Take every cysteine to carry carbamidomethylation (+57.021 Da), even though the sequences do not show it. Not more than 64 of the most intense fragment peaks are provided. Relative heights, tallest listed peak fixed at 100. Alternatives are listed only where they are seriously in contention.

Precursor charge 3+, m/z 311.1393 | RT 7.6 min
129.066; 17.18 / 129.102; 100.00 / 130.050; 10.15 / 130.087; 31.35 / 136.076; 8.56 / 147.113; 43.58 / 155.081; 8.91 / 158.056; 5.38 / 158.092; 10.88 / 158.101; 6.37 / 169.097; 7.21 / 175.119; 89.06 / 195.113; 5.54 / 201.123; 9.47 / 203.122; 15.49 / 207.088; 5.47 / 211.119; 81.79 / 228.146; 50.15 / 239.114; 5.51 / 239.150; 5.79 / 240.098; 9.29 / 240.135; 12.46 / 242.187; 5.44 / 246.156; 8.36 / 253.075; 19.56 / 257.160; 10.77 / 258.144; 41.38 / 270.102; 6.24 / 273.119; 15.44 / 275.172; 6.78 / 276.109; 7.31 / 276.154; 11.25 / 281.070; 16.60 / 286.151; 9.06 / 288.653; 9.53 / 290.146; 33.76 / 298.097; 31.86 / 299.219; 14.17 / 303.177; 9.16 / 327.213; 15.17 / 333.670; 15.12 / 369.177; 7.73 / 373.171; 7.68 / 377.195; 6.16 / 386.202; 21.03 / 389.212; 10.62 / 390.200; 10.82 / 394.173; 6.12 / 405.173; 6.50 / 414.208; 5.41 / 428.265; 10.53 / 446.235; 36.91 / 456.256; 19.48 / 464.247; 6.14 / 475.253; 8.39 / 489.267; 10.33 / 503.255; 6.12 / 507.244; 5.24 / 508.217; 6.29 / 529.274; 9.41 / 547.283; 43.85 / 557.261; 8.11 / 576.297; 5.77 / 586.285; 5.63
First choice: SCHTGVDR (0.99)
Mass error: -1.8 ppm; Bonds covered: 5 of 7; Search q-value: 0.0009; Precursor neutral mass: 930.396 Da
Matched peaks: {"y1": 175.119, "y2": 290.146, "y3": 389.212, "y3++": 195.113, "y4": 446.235, "y5": 547.283, "y1-NH3": 158.092, "y2-NH3": 273.119, "y5-H2O": 529.274, "y6-H2O++": 333.670, "internal-TGV-H2O": 240.135, "internal-TGV": 258.144, "internal-TGVD": 373.171}

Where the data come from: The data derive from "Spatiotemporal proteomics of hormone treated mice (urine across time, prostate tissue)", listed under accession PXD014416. Taxon: Mus musculus. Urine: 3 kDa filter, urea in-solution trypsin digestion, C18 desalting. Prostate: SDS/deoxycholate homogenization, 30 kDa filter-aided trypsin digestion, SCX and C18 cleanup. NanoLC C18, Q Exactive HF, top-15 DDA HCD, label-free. Proteins were digested with trypsin. The experiment used HCD for fragmentation.